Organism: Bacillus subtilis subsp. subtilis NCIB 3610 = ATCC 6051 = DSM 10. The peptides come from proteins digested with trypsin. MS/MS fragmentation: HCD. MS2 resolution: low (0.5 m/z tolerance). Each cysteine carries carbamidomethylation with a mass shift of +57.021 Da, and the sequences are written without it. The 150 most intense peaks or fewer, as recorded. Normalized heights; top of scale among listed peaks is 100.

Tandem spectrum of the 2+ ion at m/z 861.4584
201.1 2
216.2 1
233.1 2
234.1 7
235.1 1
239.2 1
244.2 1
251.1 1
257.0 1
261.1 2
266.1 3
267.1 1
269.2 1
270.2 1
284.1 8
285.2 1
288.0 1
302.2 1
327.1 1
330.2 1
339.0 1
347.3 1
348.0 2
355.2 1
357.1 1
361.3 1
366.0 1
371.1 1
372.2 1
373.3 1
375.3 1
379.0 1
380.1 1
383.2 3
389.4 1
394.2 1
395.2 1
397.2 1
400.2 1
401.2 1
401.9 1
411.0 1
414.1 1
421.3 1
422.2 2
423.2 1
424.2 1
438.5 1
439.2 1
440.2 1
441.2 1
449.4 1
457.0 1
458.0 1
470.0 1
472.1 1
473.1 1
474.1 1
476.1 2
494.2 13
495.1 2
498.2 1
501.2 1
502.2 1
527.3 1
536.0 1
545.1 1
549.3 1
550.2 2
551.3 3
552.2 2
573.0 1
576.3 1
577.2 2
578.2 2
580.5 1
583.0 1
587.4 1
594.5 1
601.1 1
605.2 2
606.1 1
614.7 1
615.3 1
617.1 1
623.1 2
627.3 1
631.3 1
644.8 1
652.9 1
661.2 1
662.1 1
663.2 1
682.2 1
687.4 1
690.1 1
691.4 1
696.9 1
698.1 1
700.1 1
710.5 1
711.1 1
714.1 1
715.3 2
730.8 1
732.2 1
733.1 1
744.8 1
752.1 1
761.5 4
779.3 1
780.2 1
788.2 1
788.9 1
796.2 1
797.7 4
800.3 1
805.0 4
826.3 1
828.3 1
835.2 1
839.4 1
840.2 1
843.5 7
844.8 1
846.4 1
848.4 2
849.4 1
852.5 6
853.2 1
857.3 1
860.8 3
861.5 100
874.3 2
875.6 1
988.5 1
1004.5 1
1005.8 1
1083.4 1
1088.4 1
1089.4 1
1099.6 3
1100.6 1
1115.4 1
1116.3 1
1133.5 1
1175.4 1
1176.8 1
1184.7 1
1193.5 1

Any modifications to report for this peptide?
No modifications to list.

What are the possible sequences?
ISTVSTERPKEPYSK - 0.99

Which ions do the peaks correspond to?
y4 494.2, b3-H2O 284.1, y2 234.1, parent-H2O++ 852.5, y13++ 761.5, y14++ 805.0, b10 1099.6, b4-H2O 383.2, b8 874.3, y5-H2O 605.2, b10++ 550.2, y7 848.4, b2 201.1, y5 623.1, y4 13C 495.1, b3 302.2, y8 1004.5, b10 13C 1100.6, y11++ 661.2, y3 397.2, y9 1133.5, b4 401.2, y5-H2O 13C 606.1, y7 13C 849.4

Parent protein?
N-acetylglucosamine-6-phosphate deacetylase (nagA, O34450), residues 31 to 45.

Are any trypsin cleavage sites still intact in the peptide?
Cleavage did not occur after K10; the total is 1.

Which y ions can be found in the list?
y2, y3, y4, y5, y7, y8, y9, y11, y13 and y14.